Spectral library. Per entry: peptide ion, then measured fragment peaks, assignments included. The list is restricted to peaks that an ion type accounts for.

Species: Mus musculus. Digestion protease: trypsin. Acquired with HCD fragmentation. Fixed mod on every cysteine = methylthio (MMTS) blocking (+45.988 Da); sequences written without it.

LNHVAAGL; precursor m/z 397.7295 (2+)
"171.113","12" (y2-H2O)
"189.123","94" (y2)
"308.172","8" (int. HVA)
"347.183","13" (b3-H2O)
"348.167","11" (b3-NH3)
"351.178","14" (int. NHV)
"365.193","100" (b3)
"422.215","18" (int. NHVA)
"436.267","15" (a4)
"447.235","8" (b4-NH3)
"464.261","42" (b4)
"507.305","8" (a5)
"518.273","11" (b5-NH3)
"535.299","44" (b5)
"578.340","12" (a6)
"606.336","22" (b6)
"635.363","12" (a7)
"646.331","8" (b7-NH3)
"663.358","38" (b7)
Match confidence: high, 98%